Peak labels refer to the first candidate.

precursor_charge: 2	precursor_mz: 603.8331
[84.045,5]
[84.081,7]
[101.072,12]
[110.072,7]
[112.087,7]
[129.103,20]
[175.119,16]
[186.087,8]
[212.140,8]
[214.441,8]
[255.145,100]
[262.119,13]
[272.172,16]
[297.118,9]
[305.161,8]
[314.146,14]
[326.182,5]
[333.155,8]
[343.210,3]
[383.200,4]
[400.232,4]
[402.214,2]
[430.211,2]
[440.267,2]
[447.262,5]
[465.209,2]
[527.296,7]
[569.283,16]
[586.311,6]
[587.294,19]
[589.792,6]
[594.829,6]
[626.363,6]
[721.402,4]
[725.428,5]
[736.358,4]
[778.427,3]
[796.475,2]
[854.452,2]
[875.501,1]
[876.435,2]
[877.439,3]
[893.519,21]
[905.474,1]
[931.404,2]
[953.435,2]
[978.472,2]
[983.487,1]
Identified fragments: 84.05 (imm(Q-NH3)) | 84.08 (imm(K-NH3)) | 101.07 (a1+) | 110.07 (imm(H)) | 129.10 (y1-H2O+) | 186.09 (b2+) | 297.12 (b3-NH3+) | 314.15 (b3+) | 440.27 (y4+) | 447.26 (y9++) | 465.21 (b5-NH3+) | 527.30 (y5+) | 594.83 (precursor-H2O++) | 626.36 (y6+) | 725.43 (y7+) | 796.48 (y8+) | 875.50 (y9-H2O+) | 893.52 (y9+) | 905.47 (b10-H2O+)
Possible sequences:
- QGQPAVVSGVHK (very high)
Modifications: none
Molecular formula: C52H87N17O16
Explained intensity: 34%
Bonds covered: 7 of 11
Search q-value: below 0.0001
Source protein: Probable JmjC domain-containing histone demethylation protein 2C (Jmjd1c, Q69ZK6)
Neutral mass: 1205.652 Da

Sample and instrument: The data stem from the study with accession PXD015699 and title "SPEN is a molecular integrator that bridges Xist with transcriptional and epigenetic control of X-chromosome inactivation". organism=Mus musculus. Sample conditions: material: nuclear extract; extract: GFP-trap immunoprecipitate. Digestion enzyme: trypsin. Mass spectrometer: Q Exactive HF-X. Fragmentation method: HCD.